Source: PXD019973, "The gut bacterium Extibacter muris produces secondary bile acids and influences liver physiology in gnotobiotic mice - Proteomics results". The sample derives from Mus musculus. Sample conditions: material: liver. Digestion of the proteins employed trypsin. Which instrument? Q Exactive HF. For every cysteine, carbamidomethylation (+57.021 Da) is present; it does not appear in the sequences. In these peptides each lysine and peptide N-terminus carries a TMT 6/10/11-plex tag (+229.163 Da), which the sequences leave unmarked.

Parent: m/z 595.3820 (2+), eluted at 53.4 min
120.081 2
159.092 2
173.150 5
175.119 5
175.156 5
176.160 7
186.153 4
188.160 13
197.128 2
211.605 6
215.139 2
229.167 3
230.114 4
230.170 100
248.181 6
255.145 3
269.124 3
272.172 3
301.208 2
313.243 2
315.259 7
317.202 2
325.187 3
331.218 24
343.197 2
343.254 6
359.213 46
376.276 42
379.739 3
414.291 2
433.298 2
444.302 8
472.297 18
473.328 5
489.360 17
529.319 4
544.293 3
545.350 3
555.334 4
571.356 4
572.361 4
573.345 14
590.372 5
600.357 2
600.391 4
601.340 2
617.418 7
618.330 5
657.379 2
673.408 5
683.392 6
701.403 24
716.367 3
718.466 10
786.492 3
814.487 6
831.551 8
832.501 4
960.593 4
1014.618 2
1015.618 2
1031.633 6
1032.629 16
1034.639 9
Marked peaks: y1 376.276 | y2 489.360 | y4 617.418 | y5 718.466 | y6 831.551 | b1 359.213 | b2 472.297 | b3 573.345 | b5 701.403 | b6 814.487 | y4-NH3 600.391 | b3-H2O 555.334 | b5-H2O 683.392 | a1 331.218 | a2 444.302 | a3 545.350 | a5 673.408 | a6 786.492 | LT-H2O internal 197.128 | LT internal 215.139 | TAG internal 230.114 | LTAG internal 343.197 | intact tag 230.170
First choice: ELTAGLK (uncertain); ETLAGLK (outside chance)
The peaks leave doubt about the order of one residue pair.